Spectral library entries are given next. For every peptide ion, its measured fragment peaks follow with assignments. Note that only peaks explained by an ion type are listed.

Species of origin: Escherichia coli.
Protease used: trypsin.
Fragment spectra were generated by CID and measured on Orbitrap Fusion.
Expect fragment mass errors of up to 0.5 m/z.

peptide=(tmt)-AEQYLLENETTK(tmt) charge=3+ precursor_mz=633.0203
376.3 45 y1
377.4 4 y1 13C
411.3 5 y5 2+
474.4 28 b6 2+
477.4 50 y2
538.8 17 b7 2+
578.3 46 y3
579.4 13 y3 13C
595.8 6 b8 2+
660.4 100 b9 2+
689.4 4 y4-H2O
707.4 6 y4
710.9 48 b10 2+
721.3 10 b4
722.5 3 b4 13C
752.5 75 b11-H2O 2+
761.5 10 b11 2+
803.4 5 y5-H2O
804.4 9 y5-NH3
805.4 2 y5-NH3 13C
821.4 7 y5
834.4 27 b5
835.4 7 b5 13C
933.4 7 y6-NH3
947.5 25 b6
948.5 7 b6 13C
950.5 4 y6
1076.5 18 b7
1077.6 6 b7 13C
1190.6 2 b8
Confidence: almost certain, 99%

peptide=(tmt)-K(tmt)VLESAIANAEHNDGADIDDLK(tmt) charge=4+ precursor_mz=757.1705
376.3 26 y1
489.3 17 y2
600.3 14 b7 2+
604.4 16 y3
636.1 13 b8 2+
651.1 50 b14 3+
686.4 8 b2
701.4 26 y4-H2O
719.4 32 y4
732.3 100 b17 3+
808.4 43 b19 3+
832.5 18 y5
833.4 12 y5 13C
846.6 49 b20 3+
1018.5 8 y7
1058.4 7 y8-NH3
1075.6 10 y8
1097.6 30 b17 2+
Confidence: almost certain, 99%